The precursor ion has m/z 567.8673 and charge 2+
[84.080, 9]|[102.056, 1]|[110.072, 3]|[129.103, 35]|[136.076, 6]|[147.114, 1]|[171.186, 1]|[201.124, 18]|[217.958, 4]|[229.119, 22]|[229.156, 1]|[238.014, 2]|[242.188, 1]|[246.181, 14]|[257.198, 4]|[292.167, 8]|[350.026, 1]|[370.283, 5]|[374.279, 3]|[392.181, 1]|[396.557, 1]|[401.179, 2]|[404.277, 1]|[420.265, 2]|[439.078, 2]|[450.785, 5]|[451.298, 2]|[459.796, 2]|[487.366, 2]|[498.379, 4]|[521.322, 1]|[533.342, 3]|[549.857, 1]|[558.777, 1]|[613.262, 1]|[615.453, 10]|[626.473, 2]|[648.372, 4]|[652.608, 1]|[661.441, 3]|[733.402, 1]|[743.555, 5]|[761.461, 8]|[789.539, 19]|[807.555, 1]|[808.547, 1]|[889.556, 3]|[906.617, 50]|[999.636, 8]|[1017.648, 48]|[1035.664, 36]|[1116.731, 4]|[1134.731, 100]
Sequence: VEYKKLKKV
Estimated confidence: confident
Modifications: none; Chemical formula: C54H95N13O13; Error: +2.5 ppm; Share of listed intensity explained: 79%; Backbone bonds with an ion: 8 of 8; Protein's organism: Homo sapiens; Observed mass: 1133.720 Da; Residues the ladder does not order: none
Peak annotations:
mz,ion
84.080,immonium K-NH3
102.056,immonium E
136.076,immonium Y
201.124,a2
229.119,b2
229.156,y2-NH3
242.188,internal KL
246.181,y2
257.198,internal KK
292.167,internal YK
370.283,internal KKL
374.279,y3
392.181,b3
420.265,internal YKK
487.366,y4
498.379,internal KKLK
615.453,y5
648.372,b5
743.555,y6
761.461,b6
889.556,b7
906.617,y7
999.636,b8-H2O
1017.648,b8
1035.664,y8
1134.731,prec

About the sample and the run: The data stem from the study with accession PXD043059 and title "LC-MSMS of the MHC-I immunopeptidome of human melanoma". Sampled organism(s): Homo sapiens. Enzyme: none (no digestion step). MS instrument: orbitrap.